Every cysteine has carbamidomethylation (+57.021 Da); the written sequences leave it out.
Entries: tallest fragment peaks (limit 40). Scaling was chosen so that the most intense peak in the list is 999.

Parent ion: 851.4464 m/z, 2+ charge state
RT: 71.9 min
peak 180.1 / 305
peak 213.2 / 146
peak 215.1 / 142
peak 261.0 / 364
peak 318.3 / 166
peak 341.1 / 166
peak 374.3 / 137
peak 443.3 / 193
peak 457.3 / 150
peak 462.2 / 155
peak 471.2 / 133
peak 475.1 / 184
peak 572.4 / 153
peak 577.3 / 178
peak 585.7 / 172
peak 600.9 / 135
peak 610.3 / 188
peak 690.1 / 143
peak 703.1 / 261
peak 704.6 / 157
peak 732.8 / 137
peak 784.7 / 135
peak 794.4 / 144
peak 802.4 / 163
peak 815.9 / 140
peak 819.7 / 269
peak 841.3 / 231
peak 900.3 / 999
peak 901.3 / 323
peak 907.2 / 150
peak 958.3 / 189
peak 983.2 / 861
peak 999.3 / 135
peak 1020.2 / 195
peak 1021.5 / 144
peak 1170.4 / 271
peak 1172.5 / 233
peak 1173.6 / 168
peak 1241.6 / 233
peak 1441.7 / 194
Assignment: IM(ox)LSLEVPQGGVSGGNK, probability 99%
Modifications: oxidation on M2 | Elemental formula: C72H124N20O25S | Calculated mass: 1700.8767 Da | Precursor mass error: +0.9 ppm | Explained intensity: 34% | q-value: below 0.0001 | Protein: S-layer domain protein (HMPREF0389_01452, D6GTL4) | Species: Filifactor alocis | Order taken from the database: I1-L3, L5-E6, P8-V12, S13-G14, G15-K17
Peak assignments: 261.0 is y2 or b2, 318.3 is y3, 374.3 is b3, 443.3 is b4-H2O, 462.2 is y5, 802.4 is b7, 900.3 is y10, 901.3 is y10 iso1, 999.3 is y11, 1241.6 is y13, 1441.7 is y15 or b15

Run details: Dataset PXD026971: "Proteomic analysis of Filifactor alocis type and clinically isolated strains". Origin (species): Filifactor alocis. The digesting enzyme was trypsin. Peptides were fragmented with HCD and the spectra were recorded on Orbitrap Fusion. Fragment m/z values are accurate only to about 0.5.